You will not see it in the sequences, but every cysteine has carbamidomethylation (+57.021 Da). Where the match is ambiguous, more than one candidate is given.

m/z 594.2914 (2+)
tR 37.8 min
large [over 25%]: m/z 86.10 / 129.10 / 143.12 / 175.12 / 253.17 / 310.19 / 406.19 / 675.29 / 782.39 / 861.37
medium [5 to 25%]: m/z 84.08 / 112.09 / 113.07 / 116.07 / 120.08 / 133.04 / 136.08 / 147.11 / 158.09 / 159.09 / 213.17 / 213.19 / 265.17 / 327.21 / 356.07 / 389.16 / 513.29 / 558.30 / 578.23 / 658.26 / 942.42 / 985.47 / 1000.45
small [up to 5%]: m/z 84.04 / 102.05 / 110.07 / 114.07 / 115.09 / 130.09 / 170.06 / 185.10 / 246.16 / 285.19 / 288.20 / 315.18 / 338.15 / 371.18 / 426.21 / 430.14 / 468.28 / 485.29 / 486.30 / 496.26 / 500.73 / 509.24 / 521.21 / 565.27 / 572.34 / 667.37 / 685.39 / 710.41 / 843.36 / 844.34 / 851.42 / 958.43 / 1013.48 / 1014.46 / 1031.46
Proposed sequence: GLRWPGDCAR [0.99]
Modified residues: only the fixed ones; Precursor mass error: +1.4 ppm; Explained intensity: 67%; Backbone bonds with an ion: 8 of 9; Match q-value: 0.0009; Organism: Dreissena polymorpha; Neutral mass: 1186.568 Da; Peptide ends: one end was not made by the enzyme
Ion assignments: imm L/I (86.10), imm R-NH3 (112.09), imm C(cam) (133.04), a2 (143.12), y1-NH3 (158.09), imm W (159.09), y1 (175.12), y2 (246.16), b3-NH3 (310.19), b3 (327.21), y6^2 (338.15), y3-NH3 (389.16), y3 (406.19), int(PGDC) (430.14), b4-NH3 (496.26), y8-NH3^2 (500.73), y8^2 (509.24), b4 (513.29), y4 (521.21), y5 (578.23), y6-NH3 (658.26), b6 (667.37), y6 (675.29), b7 (782.39), y7-H2O (843.36), y7-NH3 (844.34), y7 (861.37), b8 (942.42), a9 (985.47), y8-NH3 (1000.45), b9 (1013.48)

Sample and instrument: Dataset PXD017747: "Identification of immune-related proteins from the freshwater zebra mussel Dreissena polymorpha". The biological source of the sample is Dreissena polymorpha. The sample was digested using trypsin. MS/MS acquired on Q Exactive HF.